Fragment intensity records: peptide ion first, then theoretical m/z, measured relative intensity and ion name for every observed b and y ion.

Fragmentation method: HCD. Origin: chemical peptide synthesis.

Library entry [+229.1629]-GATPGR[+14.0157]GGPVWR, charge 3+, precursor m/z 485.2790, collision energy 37
(175.119;999) "y1"
(279.163;90) "y4^2"
(287.192;90) "b1"
(358.229;220) "b2"
(361.198;90) "y2"
(392.237;140) "b6^2"
(449.259;320) "b8^2"
(449.754;100) "y8^2"
(459.276;659) "b3"
(460.267;150) "y3"
(497.785;110) "b9^2"
(498.280;120) "y9^2"
(547.319;809) "b10^2"
(548.804;50) "y10^2"
(557.319;180) "y4"
(584.323;70) "y11^2"
(613.351;310) "b5"
(614.341;240) "y5"
(640.359;320) "b11^2"
(671.362;729) "y6"

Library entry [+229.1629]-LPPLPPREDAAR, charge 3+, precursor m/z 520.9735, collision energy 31
(175.119;300) "y1"
(317.193;280) "y3"
(343.254;480) "b1"
(440.307;40) "b2"
(456.238;100) "y8^2"
(500.829;30) "b7^2"
(561.307;60) "y10^2"
(565.350;30) "b8^2"
(609.833;999) "y11^2"
(622.864;410) "b9^2"
(650.444;220) "b4"
(658.382;90) "b10^2"
(693.901;250) "b11^2"
(911.469;30) "y8"

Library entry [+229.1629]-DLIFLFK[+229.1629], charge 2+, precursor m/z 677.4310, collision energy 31
(345.197;629) "b1"
(376.276;450) "y1"
(458.281;629) "b2"
(523.344;529) "y2"
(571.365;779) "b3"
(636.428;480) "y3"
(718.434;549) "b4"
(783.497;999) "y4"
(831.518;370) "b5"
(896.581;450) "y5"
(978.586;220) "b6"
(1009.665;360) "y6"

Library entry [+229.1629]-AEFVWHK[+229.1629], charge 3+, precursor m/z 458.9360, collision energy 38
(257.171;589) "y2^2"
(301.207;100) "b1"
(350.211;60) "y3^2"
(376.276;919) "y1"
(430.250;679) "b2"
(513.335;709) "y2"
(577.318;999) "b3"
(676.387;519) "b4"
(699.414;130) "y3"
(862.466;60) "b5"

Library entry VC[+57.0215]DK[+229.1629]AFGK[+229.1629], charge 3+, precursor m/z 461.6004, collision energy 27
(260.106;170) "b2"
(290.686;40) "y3^2"
(366.699;340) "b4^2"
(375.133;70) "b3"
(376.276;120) "y1"
(402.218;150) "b5^2"
(433.297;999) "y2"
(475.752;40) "b6^2"
(504.834;260) "y5^2"
(562.347;839) "y6^2"
(580.366;629) "y3"
(642.363;420) "y7^2"
(651.403;250) "y4"
(732.391;20) "b4"
(803.428;20) "b5"

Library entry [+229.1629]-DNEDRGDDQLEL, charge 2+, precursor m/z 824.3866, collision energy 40
(132.102;50) "y1"
(261.145;20) "y2"
(345.197;260) "b1"
(458.720;30) "b6^2"
(459.240;110) "b2"
(516.233;390) "b7^2"
(573.747;999) "b8^2"
(588.283;200) "b3"
(637.776;220) "b9^2"
(694.318;60) "b10^2"
(703.310;330) "b4"
(758.839;50) "b11^2"
(945.464;70) "y8"
(1031.459;20) "b7"
(1060.491;20) "y9"
(1146.486;60) "b8"
(1274.545;20) "b9"
(1303.576;50) "y11"

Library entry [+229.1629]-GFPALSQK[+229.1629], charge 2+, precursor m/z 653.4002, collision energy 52
(287.192;999) "b1"
(376.276;350) "y1"
(434.260;500) "b2"
(504.334;70) "y2"
(531.313;130) "b3"
(591.366;120) "y3"
(602.350;160) "b4"
(704.450;30) "y4"
(715.434;30) "b5"
(775.488;20) "y5"
(872.540;10) "y6"

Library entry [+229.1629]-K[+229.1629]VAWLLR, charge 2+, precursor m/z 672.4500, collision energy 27
(175.119;999) "y1"
(288.203;90) "y2"
(401.287;70) "y3"
(472.310;519) "b4^2"
(528.852;709) "b5^2"
(585.394;410) "b6^2"
(587.428;230) "b1"
(658.404;110) "y5"
(686.497;150) "b2"
(943.613;290) "b4"
(1056.697;390) "b5"
(1169.781;539) "b6"

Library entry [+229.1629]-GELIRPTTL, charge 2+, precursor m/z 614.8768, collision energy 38
(132.102;64) "y1"
(233.150;322) "y2"
(287.192;97) "b1"
(334.197;64) "y3"
(399.755;999) "b5^2"
(416.234;483) "b2"
(431.250;322) "y4"
(448.282;32) "b6^2"
(498.806;97) "b7^2"
(529.318;902) "b3"
(549.329;226) "b8^2"
(587.351;97) "y5"
(642.402;548) "b4"
(700.435;129) "y6"
(798.503;64) "b5"
(813.519;193) "y7"
(942.562;64) "y8"